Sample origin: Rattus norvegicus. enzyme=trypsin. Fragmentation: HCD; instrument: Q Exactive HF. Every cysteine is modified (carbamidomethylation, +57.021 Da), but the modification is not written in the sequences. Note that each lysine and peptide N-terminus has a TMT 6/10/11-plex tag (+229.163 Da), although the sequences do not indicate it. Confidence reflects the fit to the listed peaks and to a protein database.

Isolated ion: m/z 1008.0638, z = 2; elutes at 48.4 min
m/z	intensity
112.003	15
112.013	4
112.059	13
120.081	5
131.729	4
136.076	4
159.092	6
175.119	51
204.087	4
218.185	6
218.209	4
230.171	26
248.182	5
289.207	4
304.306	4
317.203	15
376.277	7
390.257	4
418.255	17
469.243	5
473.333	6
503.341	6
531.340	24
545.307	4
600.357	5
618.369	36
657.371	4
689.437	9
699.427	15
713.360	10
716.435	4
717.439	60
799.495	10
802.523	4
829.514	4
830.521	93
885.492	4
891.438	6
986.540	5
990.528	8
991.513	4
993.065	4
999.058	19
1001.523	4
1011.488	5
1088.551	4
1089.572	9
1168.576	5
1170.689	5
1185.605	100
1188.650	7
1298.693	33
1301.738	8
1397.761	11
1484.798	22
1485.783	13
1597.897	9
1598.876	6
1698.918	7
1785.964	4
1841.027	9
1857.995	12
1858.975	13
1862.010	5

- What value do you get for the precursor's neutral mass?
  In daltons, 2014.113, from (m/z − 1.00728) × 2.

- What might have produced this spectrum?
  STLSVIPSGVQWIQDR
Confidence: firm, 99%

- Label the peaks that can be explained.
  175.119 -> y(1); 1001.523 -> y(8); 1088.551 -> y(9); 1185.605 -> y(10); 1298.693 -> y(11); 1397.761 -> y(12); 1484.798 -> y(13); 1698.918 -> y(15); 317.203 -> b(1); 418.255 -> b(2); 531.340 -> b(3); 618.369 -> b(4); 717.439 -> b(5); 830.521 -> b(6); 1170.689 -> b(10); 1597.897 -> b(13); 1841.027 -> b(15); 1168.576 -> y(10)-NH3; 600.357 -> b(4)-H2O; 699.427 -> b(5)-H2O; 289.207 -> a(1); 390.257 -> a(2); 503.341 -> a(3); 802.523 -> a(6); 999.058 -> precursor-H2O++; 469.243 -> internal-PSGVQ; 159.092 -> imm W; 230.171 -> tag ion

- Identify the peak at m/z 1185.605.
  The peak at m/z 1185.605 is assigned to y(10), which represents the last 10 residues (PSGVQWIQDR), charge 1+.

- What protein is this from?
  Sulfide:quinone oxidoreductase, mitochondrial (Sqor, A0A9K3Y7D1), residues 102 to 117 (not unique: other genes encoding it, 1).

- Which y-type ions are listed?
  y1, y8, y9, y10, y11, y12, y13 and y15.

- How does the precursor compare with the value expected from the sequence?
  From the calculated m/z, 1008.0598, an error of +4.0 ppm follows.